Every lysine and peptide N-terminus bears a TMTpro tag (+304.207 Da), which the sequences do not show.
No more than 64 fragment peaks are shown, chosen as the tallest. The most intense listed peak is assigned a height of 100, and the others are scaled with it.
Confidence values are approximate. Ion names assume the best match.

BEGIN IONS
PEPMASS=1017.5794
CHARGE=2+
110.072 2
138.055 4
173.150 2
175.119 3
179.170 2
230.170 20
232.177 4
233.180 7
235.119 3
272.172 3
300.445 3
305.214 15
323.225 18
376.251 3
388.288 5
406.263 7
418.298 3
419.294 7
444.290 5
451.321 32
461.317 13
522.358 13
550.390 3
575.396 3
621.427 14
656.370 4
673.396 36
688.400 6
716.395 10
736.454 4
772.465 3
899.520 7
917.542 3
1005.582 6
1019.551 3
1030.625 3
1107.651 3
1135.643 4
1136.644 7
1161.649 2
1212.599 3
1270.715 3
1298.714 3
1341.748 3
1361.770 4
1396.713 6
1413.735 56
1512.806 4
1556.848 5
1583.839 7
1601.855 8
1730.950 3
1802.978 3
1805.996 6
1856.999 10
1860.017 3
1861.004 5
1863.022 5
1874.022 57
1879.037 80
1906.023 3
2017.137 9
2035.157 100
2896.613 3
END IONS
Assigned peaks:
| m/z | ion |
|---|---|
| 451.321 | y1 |
| 522.358 | y2 |
| 621.427 | y3 |
| 736.454 | y4 |
| 899.520 | y5 |
| 1161.649 | y7 |
| 1361.770 | y9 |
| 461.317 | b1 |
| 673.396 | b3 |
| 772.465 | b4 |
| 1135.643 | b7 |
| 1298.714 | b8 |
| 1413.735 | b9 |
| 1512.806 | b10 |
| 1583.839 | b11 |
| 656.370 | b3-17 |
| 1019.551 | b6-17 |
| 1396.713 | b9-17 |
| 1107.651 | a7 |
| 1270.715 | a8 |
| 305.214 | cleaved tag |
Possible sequences:
1. RPDVTYVYDVAK (99%)
Matched intensity: 34%
Protein: Serine/threonine-protein kinase Nek7 (NEK7, Q8TDX7)
Precursor neutral mass: 2033.144 Da
Order not fixed by the main ion series: P2-D3, Y6-V7

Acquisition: Species: Homo sapiens. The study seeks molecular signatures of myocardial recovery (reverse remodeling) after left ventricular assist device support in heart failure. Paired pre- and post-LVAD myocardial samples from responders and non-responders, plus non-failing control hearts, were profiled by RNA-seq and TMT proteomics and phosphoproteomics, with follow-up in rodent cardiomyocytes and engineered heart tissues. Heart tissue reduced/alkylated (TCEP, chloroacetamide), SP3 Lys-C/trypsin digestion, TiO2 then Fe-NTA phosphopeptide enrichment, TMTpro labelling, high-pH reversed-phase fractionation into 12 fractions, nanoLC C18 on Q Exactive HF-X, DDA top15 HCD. The protease used was trypsin. Instrument used: Q Exactive HF-X. Fragment peaks have been charge-reduced to 1+ wherever their charge could be determined.